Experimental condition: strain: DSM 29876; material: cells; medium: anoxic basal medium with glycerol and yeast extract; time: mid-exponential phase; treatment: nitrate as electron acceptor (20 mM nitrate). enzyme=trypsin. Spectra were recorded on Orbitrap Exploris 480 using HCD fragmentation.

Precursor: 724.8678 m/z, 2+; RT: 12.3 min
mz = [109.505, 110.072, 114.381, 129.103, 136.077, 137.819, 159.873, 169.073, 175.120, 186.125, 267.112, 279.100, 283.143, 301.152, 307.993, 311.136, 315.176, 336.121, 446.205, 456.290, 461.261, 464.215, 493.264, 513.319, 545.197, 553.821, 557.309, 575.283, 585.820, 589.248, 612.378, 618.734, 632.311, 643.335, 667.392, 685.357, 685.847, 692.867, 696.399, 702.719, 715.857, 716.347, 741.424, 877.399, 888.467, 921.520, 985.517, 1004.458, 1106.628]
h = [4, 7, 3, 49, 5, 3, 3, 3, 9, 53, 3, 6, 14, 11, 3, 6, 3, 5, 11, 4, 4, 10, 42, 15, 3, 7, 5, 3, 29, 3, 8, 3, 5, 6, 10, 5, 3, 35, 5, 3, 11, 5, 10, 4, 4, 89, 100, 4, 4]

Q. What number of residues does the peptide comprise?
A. Its length is 13 residues.

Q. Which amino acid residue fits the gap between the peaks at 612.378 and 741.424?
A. With a residue mass of 129.043, glutamate (E) matches the gap of 129.046.

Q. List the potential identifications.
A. YDGKPM(+15.99)EVGPLAR (secure)

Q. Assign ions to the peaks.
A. 136.077 is imm. Y | 175.120 is y1+ | 186.125 is internal GK | 279.100 is b2+ | 301.152 is internal DGK | 336.121 is b3+ | 446.205 is b4-H2O+ | 456.290 is y4+ | 461.261 is y9-CH4SO++ | 464.215 is b4+ | 493.264 is y9++ | 513.319 is y5+ | 553.821 is y11-CH4SO++ | 557.309 is y10++ | 585.820 is y11++ | 612.378 is y6+ | 643.335 is y12++ | 692.867 is precursor-CH4SO++ | 715.857 is precursor-H2O++ | 716.347 is precursor-NH3++ | 741.424 is y7+ | 888.467 is y8+ | 921.520 is y9-CH4SO+ | 985.517 is y9+ | 1106.628 is y11-CH4SO+

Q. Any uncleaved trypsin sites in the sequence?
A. Missed sites: 0.

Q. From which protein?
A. Ferredoxin hydrogenase (DEACI_0833, A0A8S0WWC6), residues 339 to 351.

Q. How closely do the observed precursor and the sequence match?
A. Theoretical m/z = 724.8638, thus error = +5.6 ppm.